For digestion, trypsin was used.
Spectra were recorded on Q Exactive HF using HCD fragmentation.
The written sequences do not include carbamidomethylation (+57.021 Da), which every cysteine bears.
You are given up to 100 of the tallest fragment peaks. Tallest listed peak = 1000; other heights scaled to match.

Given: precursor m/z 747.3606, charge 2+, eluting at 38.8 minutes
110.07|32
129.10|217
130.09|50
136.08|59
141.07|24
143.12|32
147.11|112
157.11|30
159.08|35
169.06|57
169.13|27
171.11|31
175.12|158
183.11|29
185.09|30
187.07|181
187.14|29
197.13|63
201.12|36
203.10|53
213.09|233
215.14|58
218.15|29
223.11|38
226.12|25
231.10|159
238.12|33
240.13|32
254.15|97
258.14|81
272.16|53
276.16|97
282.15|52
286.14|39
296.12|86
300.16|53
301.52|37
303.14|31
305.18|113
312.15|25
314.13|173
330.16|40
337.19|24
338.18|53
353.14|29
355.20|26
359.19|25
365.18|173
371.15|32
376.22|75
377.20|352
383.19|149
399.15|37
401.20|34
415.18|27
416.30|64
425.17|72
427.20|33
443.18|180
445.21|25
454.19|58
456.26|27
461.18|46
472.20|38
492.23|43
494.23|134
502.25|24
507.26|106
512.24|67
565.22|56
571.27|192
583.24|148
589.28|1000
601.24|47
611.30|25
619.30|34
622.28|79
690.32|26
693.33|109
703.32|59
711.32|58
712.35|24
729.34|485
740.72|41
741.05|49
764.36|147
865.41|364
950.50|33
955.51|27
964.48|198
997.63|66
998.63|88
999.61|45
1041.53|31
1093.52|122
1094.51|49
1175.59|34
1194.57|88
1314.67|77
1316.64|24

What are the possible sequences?
* EGLTEVTAADMASAK	0.99

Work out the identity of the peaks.
129.10 → y1-H2O
130.09 → y1-NH3
147.11 → y1
159.08 → a2
169.06 → b2-H2O
187.07 → b2
201.12 → y2-NH3
218.15 → y2
272.16 → a3
282.15 → b3-H2O
300.16 → b3
305.18 → y3
312.15 → int. TEV-H2O
330.16 → int. TEV
359.19 → y4-NH3
376.22 → y4
383.19 → b4-H2O
401.20 → b4
507.26 → y5
512.24 → b5-H2O
611.30 → b6-H2O
622.28 → y6
693.33 → y7
712.35 → b7-H2O
764.36 → y8
865.41 → y9
964.48 → y10
1093.52 → y11
1194.57 → y12

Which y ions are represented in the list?
y1, y2, y3, y4, y5, y6, y7, y8, y9, y10, y11 and y12.

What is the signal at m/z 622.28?
Peak m/z 622.28 -> y6: the last 6 residues (DMASAK), charge 1+.

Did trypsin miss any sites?
No.

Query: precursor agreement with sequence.
Error -0.9 ppm vs. calculated m/z 747.3612.